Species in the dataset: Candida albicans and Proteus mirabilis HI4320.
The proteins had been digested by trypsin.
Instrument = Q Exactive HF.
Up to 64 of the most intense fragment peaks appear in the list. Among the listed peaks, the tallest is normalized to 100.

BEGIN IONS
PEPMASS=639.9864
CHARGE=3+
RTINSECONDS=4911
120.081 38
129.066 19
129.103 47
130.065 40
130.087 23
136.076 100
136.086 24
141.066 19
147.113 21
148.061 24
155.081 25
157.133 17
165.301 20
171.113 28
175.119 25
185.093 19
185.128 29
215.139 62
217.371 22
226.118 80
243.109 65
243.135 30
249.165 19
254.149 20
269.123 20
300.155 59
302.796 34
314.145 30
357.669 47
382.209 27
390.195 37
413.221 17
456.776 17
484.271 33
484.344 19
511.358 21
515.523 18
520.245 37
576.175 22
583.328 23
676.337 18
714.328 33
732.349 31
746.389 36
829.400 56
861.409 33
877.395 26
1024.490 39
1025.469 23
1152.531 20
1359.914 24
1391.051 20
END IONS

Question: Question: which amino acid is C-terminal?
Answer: Arginine, symbol R.

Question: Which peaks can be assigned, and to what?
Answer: {"y1": 175.119, "y3": 413.221, "y4": 484.271, "y5": 583.328, "y6": 746.389, "y7": 861.409, "y8": 1024.490, "y9": 1152.531, "b2": 129.066, "b3": 243.109, "b4": 314.145, "imm(Y)": 136.076}

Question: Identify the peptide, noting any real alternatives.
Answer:
- AGNAIELPQYDYVAHTR [99%]

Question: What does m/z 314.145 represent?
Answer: m/z 314.145 is b4: the first 4 residues (AGNA), charge 1+.

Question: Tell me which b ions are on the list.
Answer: b2, b3 and b4.

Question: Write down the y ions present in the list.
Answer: y1, y3, y4, y5, y6, y7, y8 and y9.

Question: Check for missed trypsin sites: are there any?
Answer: Missed sites: 0.